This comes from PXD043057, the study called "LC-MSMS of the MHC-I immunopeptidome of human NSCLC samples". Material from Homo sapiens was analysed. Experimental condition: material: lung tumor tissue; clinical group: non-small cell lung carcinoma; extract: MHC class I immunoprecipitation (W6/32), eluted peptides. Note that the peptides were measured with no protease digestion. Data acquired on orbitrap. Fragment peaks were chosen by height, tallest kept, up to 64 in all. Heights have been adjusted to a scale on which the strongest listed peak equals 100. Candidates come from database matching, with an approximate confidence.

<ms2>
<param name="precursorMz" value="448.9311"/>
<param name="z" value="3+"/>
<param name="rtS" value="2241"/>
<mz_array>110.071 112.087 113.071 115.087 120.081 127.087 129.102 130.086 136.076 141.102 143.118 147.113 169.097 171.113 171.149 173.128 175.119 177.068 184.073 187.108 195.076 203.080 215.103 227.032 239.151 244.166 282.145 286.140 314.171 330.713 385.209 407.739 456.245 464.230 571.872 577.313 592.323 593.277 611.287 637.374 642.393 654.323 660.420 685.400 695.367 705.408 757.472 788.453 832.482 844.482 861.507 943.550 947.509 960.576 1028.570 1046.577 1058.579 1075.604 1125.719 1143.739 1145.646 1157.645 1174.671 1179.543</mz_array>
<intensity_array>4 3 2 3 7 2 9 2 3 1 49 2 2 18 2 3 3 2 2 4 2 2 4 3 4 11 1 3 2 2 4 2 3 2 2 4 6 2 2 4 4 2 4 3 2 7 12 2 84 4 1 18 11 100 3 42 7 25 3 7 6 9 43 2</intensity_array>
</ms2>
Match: AVVDVRIGMTRK 0.99
Mods: none; Molecular formula: C57H105N19O16S; Precursor mass error: +0.5 ppm; Matched intensity: 55%; Bonds covered: 8 of 11; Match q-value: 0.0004; Protein match: Nucleolin (NCL, P19338); Species: Homo sapiens; Observed mass: 1343.771 Da; Order not fixed by the main ion series: G8-R11
Peak annotations:
| m/z | ion |
|---|---|
| 112.09 | Imm-R-NH3 |
| 129.10 | y1-H2O |
| 130.09 | y1-NH3 |
| 143.12 | a2 |
| 147.11 | y1 |
| 171.11 | b2 |
| 187.11 | internal VD-CO |
| 215.10 | internal VD |
| 314.17 | internal VVD |
| 385.21 | b4 |
| 592.32 | y5 |
| 637.37 | y11++ |
| 705.41 | y6 |
| 844.48 | y7-NH3 |
| 861.51 | y7 |
| 943.55 | y8-NH3 |
| 960.58 | y8 |
| 1058.58 | y9-NH3 |
| 1075.60 | y9 |
| 1157.65 | y10-NH3 |
| 1174.67 | y10 |